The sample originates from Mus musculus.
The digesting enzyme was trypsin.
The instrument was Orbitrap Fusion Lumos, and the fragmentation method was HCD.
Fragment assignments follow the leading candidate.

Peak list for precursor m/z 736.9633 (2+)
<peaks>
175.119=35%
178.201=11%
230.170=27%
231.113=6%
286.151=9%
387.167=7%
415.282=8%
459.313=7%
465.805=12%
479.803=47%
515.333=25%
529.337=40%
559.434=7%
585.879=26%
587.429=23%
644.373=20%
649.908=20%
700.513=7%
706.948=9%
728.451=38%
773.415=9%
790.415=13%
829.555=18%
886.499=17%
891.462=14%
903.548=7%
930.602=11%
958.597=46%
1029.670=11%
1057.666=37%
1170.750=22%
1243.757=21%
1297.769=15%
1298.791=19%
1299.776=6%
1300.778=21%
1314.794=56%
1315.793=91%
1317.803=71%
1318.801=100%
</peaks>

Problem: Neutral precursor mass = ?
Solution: Take the m/z, subtract 1.00728, multiply what remains by 2, and you get 1471.912 Da.

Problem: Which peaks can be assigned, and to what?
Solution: y1 at 175.119 | y4 at 515.333 | y5 at 644.373 | y6 at 773.415 | y7 at 886.499 | b1 at 587.429 | b2 at 700.513 | b3 at 829.555 | b4 at 958.597 | b4²⁺ at 479.803 | b5 at 1057.666 | b5²⁺ at 529.337 | b6 at 1170.750 | b6²⁺ at 585.879 | b7²⁺ at 649.908 | y2-NH3 at 286.151 | a1 at 559.434 | a4 at 930.602 | a5 at 1029.670 | p-NH3²⁺ at 728.451 | tag ion at 230.170

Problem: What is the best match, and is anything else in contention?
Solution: [+229.1629]-K[+229.1629]IEEVIQR, probability 99%

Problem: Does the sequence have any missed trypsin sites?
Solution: Number missed: 1, directly after K1.

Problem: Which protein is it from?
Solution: Aldehyde dehydrogenase X, mitochondrial (Aldh1b1, Q9CZS1), residues 431 to 438.